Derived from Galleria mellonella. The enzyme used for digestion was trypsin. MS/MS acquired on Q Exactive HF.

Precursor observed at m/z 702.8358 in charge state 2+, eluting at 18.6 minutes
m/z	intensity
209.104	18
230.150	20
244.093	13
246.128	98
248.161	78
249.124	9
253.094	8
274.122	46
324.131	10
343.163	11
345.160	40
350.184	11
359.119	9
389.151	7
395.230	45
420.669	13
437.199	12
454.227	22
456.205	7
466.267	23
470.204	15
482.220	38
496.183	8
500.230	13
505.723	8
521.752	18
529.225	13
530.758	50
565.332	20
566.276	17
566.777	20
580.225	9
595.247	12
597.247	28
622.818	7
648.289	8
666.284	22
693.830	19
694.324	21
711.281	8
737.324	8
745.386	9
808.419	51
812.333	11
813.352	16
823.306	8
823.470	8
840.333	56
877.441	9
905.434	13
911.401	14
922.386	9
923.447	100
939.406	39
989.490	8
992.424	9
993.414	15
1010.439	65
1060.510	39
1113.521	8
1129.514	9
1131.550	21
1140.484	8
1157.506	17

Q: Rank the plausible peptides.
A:
1. C(+57.02)LAHN(+0.98)GGEVAFTK, probability 99%

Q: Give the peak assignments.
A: y2 at 248.16; y3 at 395.23; y4 at 466.27; y5 at 565.33; y8 at 808.42; y9 at 923.45; y10 at 1060.51; y10++ at 530.76; y11 at 1131.55; y11++ at 566.28; y12++ at 622.82; b2 at 274.12; b3 at 345.16; b4 at 482.22; b5 at 597.25; b8 at 840.33; b8++ at 420.67; b9 at 939.41; b9++ at 470.20; b10 at 1010.44; b10++ at 505.72; b11 at 1157.51; y2-H2O at 230.15; y9-H2O at 905.43; y10-H2O++ at 521.75; b5-NH3 at 580.23; b8-NH3 at 823.31; b10-H2O at 992.42; b10-NH3 at 993.41; b11-NH3 at 1140.48; a2 at 246.13; a4 at 454.23; a8 at 812.33; a9 at 911.40; a11 at 1129.51; parent-H2O++ at 693.83; parent-NH3++ at 694.32; AH internal at 209.10; GGE internal at 244.09; FT internal at 249.12; HN(+0.98) internal at 253.09; AHN(+0.98) internal at 324.13; GGEV internal at 343.16; N(+0.98)GGE internal at 359.12; y11++ iso1 at 566.78

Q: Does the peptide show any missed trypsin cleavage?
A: None.